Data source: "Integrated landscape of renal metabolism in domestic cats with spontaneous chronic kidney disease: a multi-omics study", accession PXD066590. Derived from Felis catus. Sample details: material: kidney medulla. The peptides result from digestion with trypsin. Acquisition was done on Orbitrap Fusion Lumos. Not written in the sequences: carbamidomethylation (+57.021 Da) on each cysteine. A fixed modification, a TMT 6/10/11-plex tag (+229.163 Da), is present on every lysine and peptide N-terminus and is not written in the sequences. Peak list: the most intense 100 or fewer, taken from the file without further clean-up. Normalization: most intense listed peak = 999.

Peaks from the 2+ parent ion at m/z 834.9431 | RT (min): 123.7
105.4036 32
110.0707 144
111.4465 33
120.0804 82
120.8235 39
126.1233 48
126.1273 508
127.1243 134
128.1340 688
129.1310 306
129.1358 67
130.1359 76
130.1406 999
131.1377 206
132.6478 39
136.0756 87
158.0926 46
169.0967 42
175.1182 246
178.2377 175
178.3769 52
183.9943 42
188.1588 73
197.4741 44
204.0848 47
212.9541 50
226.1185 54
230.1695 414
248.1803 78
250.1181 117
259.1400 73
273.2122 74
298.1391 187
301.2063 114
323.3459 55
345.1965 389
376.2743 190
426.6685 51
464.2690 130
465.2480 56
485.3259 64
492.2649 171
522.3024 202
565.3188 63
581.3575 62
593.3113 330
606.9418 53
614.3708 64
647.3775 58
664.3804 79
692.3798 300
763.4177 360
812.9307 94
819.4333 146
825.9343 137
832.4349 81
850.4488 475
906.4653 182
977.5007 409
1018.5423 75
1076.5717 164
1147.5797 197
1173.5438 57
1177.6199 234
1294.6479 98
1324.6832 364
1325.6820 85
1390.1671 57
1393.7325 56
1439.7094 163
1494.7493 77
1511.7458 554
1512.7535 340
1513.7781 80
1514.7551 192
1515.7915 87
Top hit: DFTVASPAEFVTR
Confidence: 0.99
Next best: none in contention
PTMs: only the fixed ones
Formula: C73[13C]4H118N17[15N]O23
Precursor error: -0.3 ppm
Bond coverage: 10 of 12
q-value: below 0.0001
Residues whose order the peaks leave open: P7-A8, V11-T12
Ions assigned: imm(F) at 120.08, tag reporter at 126.12, tag reporter at 126.13, tag reporter at 127.12, tag reporter at 128.13, tag reporter at 129.13, tag reporter at 129.14, tag reporter at 130.14, tag reporter at 130.14, tag reporter at 131.14, y1-NH3 at 158.09, internal PA at 169.10, y1 at 175.12, cleaved tag at 230.17, y2-NH3 at 259.14, internal PAE at 298.14, b1 at 345.20, a2 at 464.27, b2 at 492.26, y4 at 522.30, a3 at 565.32, b3 at 593.31, a4 at 664.38, b4 at 692.38, b5 at 763.42, y7 at 819.43, precursor-H2O²⁺ at 825.93, b6-H2O at 832.43, b6 at 850.45, y8 at 906.47, y9 at 977.50, b8 at 1018.54, y10 at 1076.57, b9 at 1147.58, y11 at 1177.62, b10 at 1294.65, y12 at 1324.68, y12 M+1 at 1325.68